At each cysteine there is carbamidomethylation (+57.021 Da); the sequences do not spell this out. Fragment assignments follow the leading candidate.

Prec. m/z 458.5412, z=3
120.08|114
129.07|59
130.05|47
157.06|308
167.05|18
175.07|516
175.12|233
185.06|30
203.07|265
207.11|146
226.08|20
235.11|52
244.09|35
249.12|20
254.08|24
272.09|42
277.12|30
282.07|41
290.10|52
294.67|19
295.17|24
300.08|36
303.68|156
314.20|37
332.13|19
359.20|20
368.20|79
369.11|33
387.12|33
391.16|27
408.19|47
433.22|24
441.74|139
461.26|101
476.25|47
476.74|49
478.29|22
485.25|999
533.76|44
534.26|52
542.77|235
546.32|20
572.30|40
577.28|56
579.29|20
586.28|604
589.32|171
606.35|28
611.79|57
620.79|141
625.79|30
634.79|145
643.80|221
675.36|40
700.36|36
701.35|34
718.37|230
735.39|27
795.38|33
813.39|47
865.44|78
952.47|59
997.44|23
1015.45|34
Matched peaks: y1 = 175.12, y3 = 478.29, y4 = 606.35, y4++ = 303.68, y5 = 735.39, y5++ = 368.20, y6++ = 441.74, y7++ = 485.25, y8++ = 542.77, y9++ = 586.28, y10++ = 643.80, b2 = 203.07, b3 = 290.10, y2-NH3 = 314.20, y3-NH3 = 461.26, y4-NH3 = 589.32, y4-NH3++ = 295.17, y5-NH3 = 718.37, y5-H2O++ = 359.20, y6-NH3 = 865.44, y6-NH3++ = 433.22, y7-NH3 = 952.47, y7-H2O++ = 476.25, y7-NH3++ = 476.74, y8-H2O++ = 533.76, y8-NH3++ = 534.26, y9-H2O++ = 577.28, y10-H2O++ = 634.79, b2-H2O = 185.06, b3-H2O = 272.09, b4-H2O = 387.12, a2 = 175.07, int SF-CO = 207.11, int SF = 235.11, int FE-CO = 249.12, int FE = 277.12, Imm-F = 120.08
Peptide: SS(fo)SDSFEQFRR
Certainty: 70%
Other possibilities: (fo)-SSSDSFEQFRR 15%
Localization is not certain.
Protein match: Bromodomain-containing protein 4 (BRD4, O60885)
Protein positions: 1219-1229
Taxon: Homo sapiens
Neutral mass: 1372.602 Da

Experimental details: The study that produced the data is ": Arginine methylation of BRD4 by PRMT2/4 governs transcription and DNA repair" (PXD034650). Species: Homo sapiens. Sample conditions: strain: HEK293T; material: Myc-BRD4 immunoprecipitate gel band; genotype: overexpression of Myc-BRD4. Proteolysis: trypsin. The measurements used Orbitrap Fusion Lumos as the mass spectrometer and HCD for fragmentation.